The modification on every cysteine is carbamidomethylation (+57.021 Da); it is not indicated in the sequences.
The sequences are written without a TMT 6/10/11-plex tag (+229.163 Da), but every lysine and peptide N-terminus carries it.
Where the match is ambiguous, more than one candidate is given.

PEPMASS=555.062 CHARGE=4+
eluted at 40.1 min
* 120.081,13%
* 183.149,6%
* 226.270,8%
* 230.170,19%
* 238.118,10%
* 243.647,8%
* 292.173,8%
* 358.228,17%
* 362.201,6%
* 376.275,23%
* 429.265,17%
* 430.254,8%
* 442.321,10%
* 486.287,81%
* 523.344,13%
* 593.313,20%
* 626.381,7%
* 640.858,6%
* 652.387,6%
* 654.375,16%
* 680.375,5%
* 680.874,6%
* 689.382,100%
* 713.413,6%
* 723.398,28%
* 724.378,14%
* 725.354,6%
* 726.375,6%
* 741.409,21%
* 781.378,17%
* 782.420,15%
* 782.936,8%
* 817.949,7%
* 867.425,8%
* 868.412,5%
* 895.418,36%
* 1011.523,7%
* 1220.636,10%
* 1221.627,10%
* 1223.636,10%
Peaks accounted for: 120.081 = imm. F | 230.170 = cleaved tag | 358.228 = b(1) | 376.275 = y(1) | 429.265 = b(2) | 486.287 = b(3) | 523.344 = y(2) | 626.381 = a(5) | 640.858 = y(8) 2+ | 652.387 = y(3) | 654.375 = b(5) | 680.375 = y(9)-H2O 2+ | 680.874 = y(9)-NH3 2+ | 689.382 = y(9) 2+ | 713.413 = a(6) | 723.398 = b(6)-H2O | 724.378 = b(6)-NH3 | 726.375 = PLRTEE internal | 741.409 = b(6) | 817.949 = y(12) 2+ | 1011.523 = y(6)
ID: QAGPASVPLRTEEEFK - confident, 99%
Monoisotopic mass: 2216.2207 Da
Matched intensity: 67%
Bond coverage: 12 of 15
Protein: Protein disulfide-isomerase A3 (PDIA3, P30101)
Protein positions: 131-146
Organism: Homo sapiens

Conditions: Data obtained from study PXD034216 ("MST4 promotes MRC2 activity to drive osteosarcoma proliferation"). Biological source: Homo sapiens. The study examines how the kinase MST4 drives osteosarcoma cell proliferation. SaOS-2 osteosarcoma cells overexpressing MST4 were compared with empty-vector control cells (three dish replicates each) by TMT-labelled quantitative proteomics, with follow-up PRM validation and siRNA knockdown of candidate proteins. The sample: strain: SaOS-2; material: osteosarcoma cells; tmt mix: MST4 overexpression and empty vector control, three replicates each. Protein digestion was performed with trypsin. The fragmentation method was HCD, and the measurements were made on Orbitrap Fusion.